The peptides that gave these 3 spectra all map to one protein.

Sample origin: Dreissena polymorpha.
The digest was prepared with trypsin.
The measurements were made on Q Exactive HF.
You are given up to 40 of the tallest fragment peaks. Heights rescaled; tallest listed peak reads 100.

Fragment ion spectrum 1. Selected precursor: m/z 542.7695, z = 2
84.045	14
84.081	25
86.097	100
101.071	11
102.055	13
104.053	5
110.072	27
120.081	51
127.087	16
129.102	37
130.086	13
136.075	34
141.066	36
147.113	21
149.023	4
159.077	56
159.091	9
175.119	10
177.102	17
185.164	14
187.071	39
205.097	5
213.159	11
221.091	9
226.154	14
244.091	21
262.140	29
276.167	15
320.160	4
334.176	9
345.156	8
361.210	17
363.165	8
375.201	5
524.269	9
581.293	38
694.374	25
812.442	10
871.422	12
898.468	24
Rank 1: GEGFLGYVDK
Assignment confidence: almost certain
Other candidates: none found
Ion assignments:
84.045	imm(E-18)
84.081	imm(K-17)
86.097	imm(L/I)
102.055	imm(E)
120.081	imm(F)
129.102	y1-18
130.086	y1-17
136.075	imm(Y)
147.113	y1
159.077	a2
177.102	internal-GF-28
187.071	b2
205.097	internal-GF
221.091	internal-GY
244.091	b3
262.140	y2
320.160	internal-GYV
334.176	internal-LGY
361.210	y3
375.201	internal-GFLG
524.269	y4
581.293	y5
694.374	y6
898.468	y8

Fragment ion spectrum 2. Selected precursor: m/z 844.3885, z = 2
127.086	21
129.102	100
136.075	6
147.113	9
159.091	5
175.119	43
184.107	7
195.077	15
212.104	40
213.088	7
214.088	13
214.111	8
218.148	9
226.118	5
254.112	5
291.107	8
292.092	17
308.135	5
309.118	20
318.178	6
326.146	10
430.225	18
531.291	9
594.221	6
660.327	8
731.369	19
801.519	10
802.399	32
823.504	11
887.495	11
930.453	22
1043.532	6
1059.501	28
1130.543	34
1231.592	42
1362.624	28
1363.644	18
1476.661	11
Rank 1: NPNMTAEQAAEQLDR
Assignment confidence: almost certain
Other candidates: none found
Ion assignments:
175.119	y1
184.107	a2
195.077	b2-17
212.104	b2
308.135	b3-18
309.118	b3-17
326.146	b3
531.291	y4
660.327	y5
731.369	y6
802.399	y7
930.453	y8
1059.501	y9
1130.543	y10
1231.592	y11
1362.624	y12
1476.661	y13

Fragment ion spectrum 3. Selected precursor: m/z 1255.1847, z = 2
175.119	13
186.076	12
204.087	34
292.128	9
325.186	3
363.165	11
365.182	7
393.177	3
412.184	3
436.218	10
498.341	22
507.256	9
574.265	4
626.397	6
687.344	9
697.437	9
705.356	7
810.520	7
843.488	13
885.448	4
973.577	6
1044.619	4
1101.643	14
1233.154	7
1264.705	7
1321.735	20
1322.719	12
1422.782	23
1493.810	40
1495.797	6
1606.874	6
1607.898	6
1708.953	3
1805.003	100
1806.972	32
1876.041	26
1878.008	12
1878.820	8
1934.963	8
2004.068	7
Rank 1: IGTAYQAPTIATGYGAYIAQPLLR
Assignment confidence: highly likely
Other candidates: none found
Ion assignments:
175.119	y1
292.128	internal-YQ
325.186	b4-18
363.165	internal-AYQ
393.177	internal-GTAY
498.341	y4
626.397	y5
687.344	b7-18
697.437	y6
705.356	b7
810.520	y7
885.448	b9-18
973.577	y8
1044.619	y9
1101.643	y10
1264.705	y11
1321.735	y12
1422.782	y13
1493.810	y14
1606.874	y15
1805.003	y17
1876.041	y18
2004.068	y19

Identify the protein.
Proteasome subunit beta (DPMN_066479, A0A9D3YU37).

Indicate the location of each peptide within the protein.
GEGFLGYVDK (154-163), IGTAYQAPTIATGYGAYIAQPLLR (164-187), NPNMTAEQAAEQLDR (193-207).

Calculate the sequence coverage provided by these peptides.
The peptides cover 49 of the 255 residues, i.e. 19%.